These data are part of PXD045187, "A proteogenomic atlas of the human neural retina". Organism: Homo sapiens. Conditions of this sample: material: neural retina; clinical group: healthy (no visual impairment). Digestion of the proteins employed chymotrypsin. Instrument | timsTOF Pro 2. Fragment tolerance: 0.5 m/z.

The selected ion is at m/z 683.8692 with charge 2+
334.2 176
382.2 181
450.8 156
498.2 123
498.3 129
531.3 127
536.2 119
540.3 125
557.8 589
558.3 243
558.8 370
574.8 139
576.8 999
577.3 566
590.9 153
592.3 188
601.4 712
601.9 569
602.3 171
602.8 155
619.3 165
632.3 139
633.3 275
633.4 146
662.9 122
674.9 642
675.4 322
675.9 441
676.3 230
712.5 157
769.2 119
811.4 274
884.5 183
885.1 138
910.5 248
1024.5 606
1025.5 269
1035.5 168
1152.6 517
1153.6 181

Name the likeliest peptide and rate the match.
{"TIKNVRTATESF": "99%"}

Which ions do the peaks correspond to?
576.8: y10++; 601.4: b11++; 674.9: prec-H2O++; 1024.5: y9; 557.8: b10++; 1152.6: y10; 633.3: y11++; 811.4: y7; 1025.5: y9 isotope; 910.5: y8; 884.5: b8; 382.2: y3; 1153.6: y10 isotope; 712.5: b6; 536.2: y5-H2O

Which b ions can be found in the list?
b6, b8, b10 and b11.

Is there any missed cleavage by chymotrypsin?
No site was missed.

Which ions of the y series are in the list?
y3, y7, y8, y9, y10 and y11.